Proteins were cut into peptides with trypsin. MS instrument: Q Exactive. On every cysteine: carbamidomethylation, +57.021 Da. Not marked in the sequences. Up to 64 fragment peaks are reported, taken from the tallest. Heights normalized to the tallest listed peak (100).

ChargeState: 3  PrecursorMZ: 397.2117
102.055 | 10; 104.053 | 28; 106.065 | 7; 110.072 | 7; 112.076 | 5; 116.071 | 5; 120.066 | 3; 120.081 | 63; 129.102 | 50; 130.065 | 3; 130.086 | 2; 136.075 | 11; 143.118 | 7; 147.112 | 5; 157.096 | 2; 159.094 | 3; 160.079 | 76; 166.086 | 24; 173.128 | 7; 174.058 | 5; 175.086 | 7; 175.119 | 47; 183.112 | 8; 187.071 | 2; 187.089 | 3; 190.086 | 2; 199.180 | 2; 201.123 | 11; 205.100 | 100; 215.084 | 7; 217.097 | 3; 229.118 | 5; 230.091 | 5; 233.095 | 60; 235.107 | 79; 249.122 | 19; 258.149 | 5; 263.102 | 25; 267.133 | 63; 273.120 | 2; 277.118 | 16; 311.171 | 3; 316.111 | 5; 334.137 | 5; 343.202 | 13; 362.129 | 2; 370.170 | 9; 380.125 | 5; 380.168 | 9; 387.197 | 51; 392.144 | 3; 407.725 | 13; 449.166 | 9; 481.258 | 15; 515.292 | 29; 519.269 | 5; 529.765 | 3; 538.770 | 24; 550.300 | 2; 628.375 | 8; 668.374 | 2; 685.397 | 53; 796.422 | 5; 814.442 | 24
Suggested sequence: IDFEGIKPDR - 99%
Calculated mass: 1188.6139 Da
Precursor mass error: -0.5 ppm
Explained intensity: 38%
Measured neutral mass: 1188.613 Da
Order not shown by the fragments: P8-D9
Marked peaks:
immonium E	102.055
immonium F	120.081
y1	175.119
a2	201.123
b2	229.118
y4^2+	258.149
y2-NH3	273.120
FEG internal	334.137
y6^2+	343.202
y3-NH3	370.170
y3	387.197
DFE internal	392.144
y7^2+	407.725
DFEG internal	449.166
y8^2+	481.258
y4	515.292
y9-H2O^2+	529.765
y9^2+	538.770
y5	628.375
y6-NH3	668.374
y6	685.397
y7-H2O	796.422
y7	814.442